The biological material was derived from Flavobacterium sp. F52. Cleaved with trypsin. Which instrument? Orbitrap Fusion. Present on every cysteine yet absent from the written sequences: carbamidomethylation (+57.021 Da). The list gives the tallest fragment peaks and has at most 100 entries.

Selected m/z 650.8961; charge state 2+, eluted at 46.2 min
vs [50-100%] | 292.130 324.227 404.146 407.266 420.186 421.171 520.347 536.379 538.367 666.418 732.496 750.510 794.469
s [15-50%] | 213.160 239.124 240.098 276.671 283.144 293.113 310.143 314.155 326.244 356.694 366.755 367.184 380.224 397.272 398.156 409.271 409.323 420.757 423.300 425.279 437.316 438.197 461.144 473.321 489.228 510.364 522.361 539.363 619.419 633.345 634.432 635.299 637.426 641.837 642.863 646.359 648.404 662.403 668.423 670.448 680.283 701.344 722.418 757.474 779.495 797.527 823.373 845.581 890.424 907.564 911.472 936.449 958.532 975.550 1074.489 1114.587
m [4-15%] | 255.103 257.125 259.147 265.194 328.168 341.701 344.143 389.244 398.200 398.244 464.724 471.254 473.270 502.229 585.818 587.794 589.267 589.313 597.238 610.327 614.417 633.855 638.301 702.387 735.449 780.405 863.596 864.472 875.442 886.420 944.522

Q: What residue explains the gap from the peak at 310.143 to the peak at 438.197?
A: Between the peaks lies a gap of 128.054, matching glutamine (Q), for which the residue mass is 128.059.

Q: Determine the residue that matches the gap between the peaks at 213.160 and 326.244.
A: The distance between the peaks is 113.084, which fits the residue mass of leucine or isoleucine (L/I), 113.084.

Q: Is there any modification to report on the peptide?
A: No modifications to list.

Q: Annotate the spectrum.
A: 310.143 y2+, 438.197 y3+, 975.550 y8+, 213.160 b2+, 326.244 b3+, 423.300 b4+, 536.379 b5+, 750.510 b7+, 863.596 b8+, 292.130 y2-H2O+, 293.113 y2-NH3+, 420.186 y3-H2O+, 421.171 y3-NH3+, 635.299 y5-NH3+, 958.532 y8-NH3+, 732.496 b7-H2O+, 845.581 b8-H2O+, 324.227 internal LPL, 425.279 internal PLLT, 471.254 internal TIQQ, 666.418 internal PLLTIQ

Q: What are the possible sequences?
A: IVLPLLTIQQY (confidence 0.99)

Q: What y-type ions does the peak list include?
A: y2, y3 and y8.

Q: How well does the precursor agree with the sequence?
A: Referenced to the computed m/z of 650.8974, the error is -2.0 ppm.

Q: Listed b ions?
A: b2, b3, b4, b5, b7 and b8.

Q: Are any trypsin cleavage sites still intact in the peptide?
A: Missed cleavages: none.